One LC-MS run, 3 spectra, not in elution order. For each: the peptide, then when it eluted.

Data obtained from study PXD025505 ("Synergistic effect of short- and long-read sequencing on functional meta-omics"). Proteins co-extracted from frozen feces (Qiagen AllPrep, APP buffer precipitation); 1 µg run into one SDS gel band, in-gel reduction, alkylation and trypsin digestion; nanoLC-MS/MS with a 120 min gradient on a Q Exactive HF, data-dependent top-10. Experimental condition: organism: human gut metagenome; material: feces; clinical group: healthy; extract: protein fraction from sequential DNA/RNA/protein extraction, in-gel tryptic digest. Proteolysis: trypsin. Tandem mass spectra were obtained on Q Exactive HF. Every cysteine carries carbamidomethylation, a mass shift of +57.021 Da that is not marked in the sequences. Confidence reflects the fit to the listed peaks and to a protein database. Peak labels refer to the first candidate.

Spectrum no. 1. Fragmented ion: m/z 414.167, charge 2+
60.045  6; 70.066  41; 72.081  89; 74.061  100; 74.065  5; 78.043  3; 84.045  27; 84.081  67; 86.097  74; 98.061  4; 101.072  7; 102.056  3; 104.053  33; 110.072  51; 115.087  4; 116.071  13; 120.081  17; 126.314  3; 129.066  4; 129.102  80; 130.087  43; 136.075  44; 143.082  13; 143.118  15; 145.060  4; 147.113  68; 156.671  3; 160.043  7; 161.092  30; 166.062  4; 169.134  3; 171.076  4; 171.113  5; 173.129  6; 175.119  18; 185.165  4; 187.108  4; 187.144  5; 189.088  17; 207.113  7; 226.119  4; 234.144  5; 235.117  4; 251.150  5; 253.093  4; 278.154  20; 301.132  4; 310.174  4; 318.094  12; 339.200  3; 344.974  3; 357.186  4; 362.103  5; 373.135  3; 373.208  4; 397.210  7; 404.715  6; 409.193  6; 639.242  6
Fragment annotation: y1 +K = 147.113, y2 +M = 278.154, y3 +M = 409.193, y5 +DD = 639.242, b2 +TS = 189.088, y1-H2O = 129.102, y1-NH3 = 130.087, b2-H2O = 171.076, a1 = 74.061, a2 = 161.092, internal-SDD = 318.094, internal-DDM = 362.103, Imm-S = 60.045, Imm-K-NH3 = 84.081, Imm-M = 104.053
Proposed peptide: TSDDMMK
Estimated confidence: good
Retention time: 15.9 min

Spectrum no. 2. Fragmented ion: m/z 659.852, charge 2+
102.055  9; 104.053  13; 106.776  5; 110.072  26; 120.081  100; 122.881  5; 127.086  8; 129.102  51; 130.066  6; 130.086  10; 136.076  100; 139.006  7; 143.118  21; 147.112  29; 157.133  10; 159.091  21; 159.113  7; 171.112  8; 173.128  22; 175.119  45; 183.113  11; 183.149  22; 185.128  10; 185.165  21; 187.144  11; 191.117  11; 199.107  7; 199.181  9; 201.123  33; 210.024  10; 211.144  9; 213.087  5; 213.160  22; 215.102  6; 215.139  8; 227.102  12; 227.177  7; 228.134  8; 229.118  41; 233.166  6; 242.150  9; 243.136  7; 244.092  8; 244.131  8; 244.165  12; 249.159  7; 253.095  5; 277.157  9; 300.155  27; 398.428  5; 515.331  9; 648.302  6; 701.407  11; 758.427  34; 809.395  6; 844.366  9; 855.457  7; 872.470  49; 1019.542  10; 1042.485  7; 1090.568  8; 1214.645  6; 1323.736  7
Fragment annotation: y1 +R = 175.119, y4 +QLV = 515.331, y5 +W = 701.407, y6 +G = 758.427, y7 +N = 872.470, y8 +F = 1019.542, y9 +A = 1090.568, b2 +LD = 229.118, b3 +A = 300.155, y7-NH3 = 855.457, a2 = 201.123, Imm-F = 120.081, Imm-W = 159.091
Proposed peptide: LDAFNGWQLVR
Estimated confidence: firm
Retention time: 80.1 min

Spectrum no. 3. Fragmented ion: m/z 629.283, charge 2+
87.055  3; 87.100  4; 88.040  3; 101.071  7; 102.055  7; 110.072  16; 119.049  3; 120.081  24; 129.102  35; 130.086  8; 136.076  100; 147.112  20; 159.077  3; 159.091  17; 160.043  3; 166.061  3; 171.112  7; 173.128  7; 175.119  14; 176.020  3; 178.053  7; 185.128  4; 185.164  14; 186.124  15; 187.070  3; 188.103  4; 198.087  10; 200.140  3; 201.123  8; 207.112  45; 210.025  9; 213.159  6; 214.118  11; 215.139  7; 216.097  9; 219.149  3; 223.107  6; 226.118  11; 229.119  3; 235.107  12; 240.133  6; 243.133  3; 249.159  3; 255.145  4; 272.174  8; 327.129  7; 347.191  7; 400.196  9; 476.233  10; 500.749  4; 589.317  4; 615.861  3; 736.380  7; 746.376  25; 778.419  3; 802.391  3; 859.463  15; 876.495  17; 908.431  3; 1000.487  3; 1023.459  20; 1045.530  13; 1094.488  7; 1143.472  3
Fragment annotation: y1 +K = 147.112, y3 +AE = 347.191, y4 +E = 476.233, y5 +I = 589.317, y6 +F = 736.380, y8 +GD = 908.431, y9 +N[+0.9840] = 1023.459, y10 +A = 1094.488, b2 +YA = 235.107, y1-H2O = 129.102, y1-NH3 = 130.086, a2 = 207.112, internal-AN[+0.9840]-CO = 159.077, internal-AN[+0.9840] = 187.070, internal-IE-CO = 215.139, internal-IE = 243.133, Imm-D = 88.040, Imm-E = 102.055, Imm-F = 120.081, Imm-Y = 136.076
Proposed peptide: YAN[+0.9840]GDFIEAEK
Estimated confidence: firm
Retention time: 45.5 min